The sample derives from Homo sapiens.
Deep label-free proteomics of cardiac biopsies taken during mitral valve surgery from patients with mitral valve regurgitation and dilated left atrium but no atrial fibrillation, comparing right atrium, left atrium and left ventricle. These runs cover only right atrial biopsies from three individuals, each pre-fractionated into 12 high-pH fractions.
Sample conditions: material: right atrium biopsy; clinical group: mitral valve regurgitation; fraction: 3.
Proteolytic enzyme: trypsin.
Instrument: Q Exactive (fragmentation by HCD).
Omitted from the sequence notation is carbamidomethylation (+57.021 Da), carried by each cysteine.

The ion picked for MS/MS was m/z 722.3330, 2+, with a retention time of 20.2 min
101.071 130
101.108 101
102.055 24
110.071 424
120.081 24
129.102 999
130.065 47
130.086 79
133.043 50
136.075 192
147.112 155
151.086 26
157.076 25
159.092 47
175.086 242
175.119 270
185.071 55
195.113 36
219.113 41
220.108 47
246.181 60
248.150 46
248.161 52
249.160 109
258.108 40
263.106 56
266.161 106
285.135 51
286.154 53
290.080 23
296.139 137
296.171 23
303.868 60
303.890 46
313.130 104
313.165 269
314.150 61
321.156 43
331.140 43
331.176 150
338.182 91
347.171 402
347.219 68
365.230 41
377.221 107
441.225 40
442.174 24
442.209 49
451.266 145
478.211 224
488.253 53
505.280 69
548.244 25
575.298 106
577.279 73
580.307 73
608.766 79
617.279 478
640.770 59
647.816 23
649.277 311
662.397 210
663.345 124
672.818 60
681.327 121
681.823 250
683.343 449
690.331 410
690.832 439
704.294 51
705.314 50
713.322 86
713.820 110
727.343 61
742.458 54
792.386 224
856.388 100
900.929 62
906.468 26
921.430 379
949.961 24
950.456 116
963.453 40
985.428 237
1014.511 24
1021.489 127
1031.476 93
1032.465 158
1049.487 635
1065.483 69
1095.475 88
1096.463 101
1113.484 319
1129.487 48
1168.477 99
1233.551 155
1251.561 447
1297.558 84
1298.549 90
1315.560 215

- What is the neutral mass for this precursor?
  From (m/z − 1.00728) × 2 we get 1442.651 Da.

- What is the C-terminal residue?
  R (arginine).

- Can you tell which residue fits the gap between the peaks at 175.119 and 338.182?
  Gap 163.063: tyrosine (Y), residue mass 163.063.

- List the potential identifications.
    KW[+15.9949]QEEM[+15.9949]ELYR | 90%

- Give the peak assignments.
  Q immonium 101.071
a1 101.108
E immonium 102.055
Y immonium 136.075
W immonium 159.092
y1 175.119
b2-H2O 313.165
b2-NH3 314.150
y2-NH3 321.156
b2 331.176
y2 338.182
b3-H2O 441.225
b3-NH3 442.209
y3 451.266
y8-H2O++ 548.244
y4 580.307
y9-H2O++ 649.277
y5-CH4SO 663.345
precursor-CH4SO++ 690.331
precursor-CH4SO++ isotope 690.832
precursor-H2O++ 713.322
precursor-NH3++ 713.820
y5 727.343
y6-CH4SO 792.386
y6 856.388
y7-CH4SO 921.430
y7 985.428
y8-CH4SO 1049.487
y8-H2O 1095.475
y8-NH3 1096.463
y8 1113.484
y9-CH4SO 1251.561
y9-H2O 1297.558
y9 1315.560

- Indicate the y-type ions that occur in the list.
  y1, y2, y3, y4, y5, y6, y7, y8 and y9.

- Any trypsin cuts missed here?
  1 (after K1).